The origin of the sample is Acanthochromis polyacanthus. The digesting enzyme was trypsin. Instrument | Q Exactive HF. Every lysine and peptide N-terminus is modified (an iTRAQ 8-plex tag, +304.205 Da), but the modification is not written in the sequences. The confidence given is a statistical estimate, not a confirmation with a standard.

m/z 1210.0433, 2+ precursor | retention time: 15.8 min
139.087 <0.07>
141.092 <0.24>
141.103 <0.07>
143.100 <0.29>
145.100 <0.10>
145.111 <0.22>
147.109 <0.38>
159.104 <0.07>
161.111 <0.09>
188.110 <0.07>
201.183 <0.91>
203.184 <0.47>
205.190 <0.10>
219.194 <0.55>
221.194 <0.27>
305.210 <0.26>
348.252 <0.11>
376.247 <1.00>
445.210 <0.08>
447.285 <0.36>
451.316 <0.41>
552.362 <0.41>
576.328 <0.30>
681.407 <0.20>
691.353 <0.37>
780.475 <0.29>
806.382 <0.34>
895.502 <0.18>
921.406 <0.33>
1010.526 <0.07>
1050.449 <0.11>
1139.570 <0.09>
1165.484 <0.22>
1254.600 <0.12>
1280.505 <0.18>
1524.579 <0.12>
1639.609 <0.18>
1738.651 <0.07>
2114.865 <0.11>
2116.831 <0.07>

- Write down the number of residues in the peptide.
  Residue count: 16.

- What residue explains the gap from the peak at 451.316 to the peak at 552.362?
  It works out to 101.046, which fits threonine (T) (residue mass 101.048).

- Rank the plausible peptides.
  * AAEDDDEDDEDDVETK [99%]

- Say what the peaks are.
  305.210 → tag ion
348.252 → a1
376.247 → b1
447.285 → b2
451.316 → y1
552.362 → y2
576.328 → b3
681.407 → y3
691.353 → b4
780.475 → y4
806.382 → b5
895.502 → y5
921.406 → b6
1010.526 → y6
1050.449 → b7
1139.570 → y7
1165.484 → b8
1254.600 → y8
1280.505 → b9
1524.579 → b11
1639.609 → b12
1738.651 → b13

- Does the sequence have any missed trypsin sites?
  The peptide contains none.

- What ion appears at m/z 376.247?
  m/z 376.247 is assigned as b1, that is, the first residue (A), charge 1+.

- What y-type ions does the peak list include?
  y1, y2, y3, y4, y5, y6, y7 and y8.